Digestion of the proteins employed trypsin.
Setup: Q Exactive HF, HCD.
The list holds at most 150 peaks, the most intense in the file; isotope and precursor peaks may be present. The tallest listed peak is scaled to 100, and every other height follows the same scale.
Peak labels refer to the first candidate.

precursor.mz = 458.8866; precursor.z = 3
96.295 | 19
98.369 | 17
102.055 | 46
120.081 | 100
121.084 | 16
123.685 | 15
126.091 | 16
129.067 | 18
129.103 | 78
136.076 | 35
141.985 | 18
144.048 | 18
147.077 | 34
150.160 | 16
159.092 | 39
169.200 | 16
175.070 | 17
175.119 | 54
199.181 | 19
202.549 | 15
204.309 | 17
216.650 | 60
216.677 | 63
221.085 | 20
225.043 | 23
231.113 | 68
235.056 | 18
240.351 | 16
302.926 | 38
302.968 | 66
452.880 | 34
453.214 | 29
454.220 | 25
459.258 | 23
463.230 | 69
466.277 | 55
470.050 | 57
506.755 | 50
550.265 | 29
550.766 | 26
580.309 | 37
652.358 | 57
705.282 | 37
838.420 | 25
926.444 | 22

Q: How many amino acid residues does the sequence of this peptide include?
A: 11 residues long.

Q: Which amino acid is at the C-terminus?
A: Arginine [R].

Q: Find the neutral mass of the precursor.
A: By the relation M = (m/z − 1.00728) × 3, M is 1373.638 Da.

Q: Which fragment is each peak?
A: {"175.119": "y1 +R", "466.277": "y3 +YK", "652.358": "y4 +W", "838.420": "y6 +GE", "463.230": "y7++ +S", "550.265": "y9++ +SS", "705.282": "b7-H2O", "452.880": "p-H2O+++", "147.077": "int(SS-CO)", "175.070": "int(SS)", "102.055": "immonium E", "120.081": "immonium F", "136.076": "immonium Y", "159.092": "immonium W", "121.084": "immonium F M+1", "453.214": "p-H2O+++ M+1", "550.766": "y9++ M+1"}

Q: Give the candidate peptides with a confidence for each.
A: {"QFSSSGEWYKR": "99%"}

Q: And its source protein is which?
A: Pre-mRNA-splicing factor SLU7 (SLU7, O95391), residues 94 to 104.

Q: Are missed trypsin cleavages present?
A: Missed cleavages: 1; C-terminal to K10.

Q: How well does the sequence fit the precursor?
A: Theory gives m/z 458.8861; the error is then +1.1 ppm.